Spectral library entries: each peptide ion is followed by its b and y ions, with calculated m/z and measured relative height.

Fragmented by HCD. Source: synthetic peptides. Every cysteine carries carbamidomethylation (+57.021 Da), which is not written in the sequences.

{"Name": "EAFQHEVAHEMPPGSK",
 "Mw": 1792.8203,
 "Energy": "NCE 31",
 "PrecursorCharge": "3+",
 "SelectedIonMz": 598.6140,
 "peakList": [[147.113, 26.44, "y(1)"], [201.087, 17.64, "b(2)"], [234.145, 5.70, "y(2)"], [291.166, 6.21, "y(3)"], [388.219, 15.59, "y(4)"], [441.711, 32.15, "y(8) 2+"], [477.229, 22.00, "y(9) 2+"], [485.272, 100.00, "y(5)"], [525.244, 16.41, "b(9) 2+"], [526.763, 4.47, "y(10) 2+"], [589.765, 24.02, "b(10) 2+"], [591.285, 29.00, "y(11) 2+"], [616.312, 31.64, "y(6)"], [655.285, 5.65, "b(11) 2+"], [659.814, 67.87, "y(12) 2+"], [723.843, 4.94, "y(13) 2+"], [742.315, 6.88, "b(6)"], [745.355, 35.16, "y(7)"], [797.378, 33.47, "y(14) 2+"], [882.414, 12.89, "y(8)"], [912.421, 12.74, "b(8)"], [953.451, 7.14, "y(9)"], [1052.519, 5.85, "y(10)"]]}

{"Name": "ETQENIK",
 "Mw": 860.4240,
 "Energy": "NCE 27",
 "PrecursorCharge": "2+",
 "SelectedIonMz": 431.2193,
 "peakList": [[147.113, 76.51, "y(1)"], [231.098, 7.65, "b(2)"], [260.197, 30.59, "y(2)"], [316.174, 15.82, "y(5) 2+"], [366.698, 14.17, "y(6) 2+"], [374.240, 51.76, "y(3)"], [503.282, 100.00, "y(4)"], [631.341, 73.54, "y(5)"], [732.389, 16.83, "y(6)"]]}

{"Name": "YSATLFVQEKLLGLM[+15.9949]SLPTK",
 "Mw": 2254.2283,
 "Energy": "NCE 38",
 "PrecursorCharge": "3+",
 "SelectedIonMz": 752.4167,
 "peakList": [[147.113, 17.10, "y(1)"], [248.160, 18.42, "y(2)"], [251.103, 24.82, "b(2)"], [322.140, 1.47, "b(3)"], [345.213, 100.00, "y(3)"], [423.187, 3.85, "b(4)"], [458.297, 7.78, "y(4)"], [488.281, 1.36, "y(9) 2+"], [545.329, 8.91, "y(5)"], [683.340, 1.26, "b(6)"], [692.365, 5.41, "y(6)"], [737.421, 1.11, "y(13) 2+"], [786.955, 1.55, "y(14) 2+"], [805.449, 1.54, "y(7)"], [860.489, 1.72, "y(15) 2+"], [862.470, 15.01, "y(8)"], [975.554, 10.69, "y(9)"], [1088.638, 6.92, "y(10)"], [1216.733, 1.49, "y(11)"], [1345.776, 1.87, "y(12)"], [1473.834, 1.45, "y(13)"]]}

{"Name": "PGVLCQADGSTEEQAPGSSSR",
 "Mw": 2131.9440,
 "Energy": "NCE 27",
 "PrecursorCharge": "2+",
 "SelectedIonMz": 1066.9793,
 "peakList": [[155.081, 9.63, "b(2)"], [175.119, 2.78, "y(1)"], [254.150, 25.59, "b(3)"], [262.151, 5.00, "y(2)"], [349.183, 5.65, "y(3)"], [367.234, 15.26, "b(4)"], [436.215, 2.02, "y(4)"], [493.237, 3.79, "y(5)"], [527.265, 8.15, "b(5)"], [590.289, 100.00, "y(6)"], [655.323, 12.48, "b(6)"], [661.326, 22.81, "y(7)"], [726.360, 13.40, "b(7)"], [789.385, 16.53, "y(8)"], [841.387, 32.18, "b(8)"], [918.428, 16.43, "y(9)"], [940.408, 2.72, "y(18) 2+"], [985.441, 4.23, "b(10)"], [1047.470, 5.47, "y(10)"], [1148.518, 10.17, "y(11)"], [1235.550, 5.45, "y(12)"], [1292.571, 36.06, "y(13)"], [1344.574, 5.47, "b(13)"], [1407.598, 19.21, "y(14)"], [1472.632, 5.86, "b(14)"], [1478.635, 22.31, "y(15)"], [1543.669, 16.47, "b(15)"], [1606.694, 9.16, "y(16)"], [1766.725, 9.12, "y(17)"]]}

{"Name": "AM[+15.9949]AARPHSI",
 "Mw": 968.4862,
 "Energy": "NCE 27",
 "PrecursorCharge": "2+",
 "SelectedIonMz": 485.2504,
 "peakList": [[219.080, 19.24, "b(2)"], [219.134, 17.96, "y(2)"], [290.117, 5.37, "b(3)"], [376.187, 14.88, "b(7) 2+"], [419.703, 33.33, "b(8) 2+"], [449.732, 18.60, "y(8) 2+"], [453.246, 100.00, "y(4)"], [517.255, 10.49, "b(5)"], [609.347, 5.02, "y(5)"], [680.384, 18.12, "y(6)"], [751.421, 69.24, "y(7)"]]}

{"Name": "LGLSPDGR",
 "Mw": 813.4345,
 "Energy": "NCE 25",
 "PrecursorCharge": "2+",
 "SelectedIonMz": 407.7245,
 "peakList": [[171.113, 26.00, "b(2)"], [175.119, 1.59, "y(1)"], [222.614, 19.19, "y(4) 2+"], [232.140, 27.83, "y(2)"], [266.130, 5.53, "y(5) 2+"], [284.197, 13.39, "b(3)"], [322.672, 4.83, "y(6) 2+"], [347.167, 4.05, "y(3)"], [351.182, 0.65, "y(7) 2+"], [371.229, 11.88, "b(4)"], [444.220, 93.60, "y(4)"], [468.282, 0.21, "b(5)"], [531.252, 100.00, "y(5)"], [583.309, 1.01, "b(6)"], [644.336, 35.82, "y(6)"], [701.358, 89.79, "y(7)"]]}

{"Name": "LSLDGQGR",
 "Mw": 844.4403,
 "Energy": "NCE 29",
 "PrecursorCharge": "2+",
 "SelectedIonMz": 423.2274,
 "peakList": [[175.119, 3.16, "y(1)"], [201.123, 38.82, "b(2)"], [232.140, 4.27, "y(2)"], [314.207, 0.33, "b(3)"], [323.169, 5.76, "y(6) 2+"], [360.199, 2.97, "y(3)"], [366.685, 0.92, "y(7) 2+"], [417.220, 75.29, "y(4)"], [429.234, 2.10, "b(4)"], [532.247, 89.84, "y(5)"], [645.331, 91.80, "y(6)"], [732.363, 100.00, "y(7)"]]}

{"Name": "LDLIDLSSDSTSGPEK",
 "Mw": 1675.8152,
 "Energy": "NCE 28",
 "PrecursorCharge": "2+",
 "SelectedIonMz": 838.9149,
 "peakList": [[147.113, 24.68, "y(1)"], [229.118, 31.76, "b(2)"], [342.202, 100.00, "b(3)"], [373.208, 11.98, "y(3)"], [430.230, 14.97, "y(4)"], [455.286, 9.70, "b(4)"], [570.313, 27.66, "b(5)"], [705.341, 13.96, "y(7)"], [907.400, 44.41, "y(9)"], [994.432, 92.87, "y(10)"], [1107.516, 42.48, "y(11)"], [1222.543, 97.27, "y(12)"], [1335.627, 22.14, "y(13)"]]}

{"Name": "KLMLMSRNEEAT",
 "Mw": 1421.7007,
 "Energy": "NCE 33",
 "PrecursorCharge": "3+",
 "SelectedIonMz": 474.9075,
 "peakList": [[120.066, 100.00, "y(1)"], [191.103, 11.43, "y(2)"], [242.186, 10.58, "b(2)"], [360.170, 2.79, "y(6) 2+"], [373.227, 7.95, "b(3)"], [430.746, 1.15, "b(7) 2+"], [486.311, 10.21, "b(4)"], [487.767, 4.13, "b(8) 2+"], [552.289, 22.42, "b(9) 2+"], [616.810, 31.46, "b(10) 2+"], [652.328, 9.79, "b(11) 2+"]]}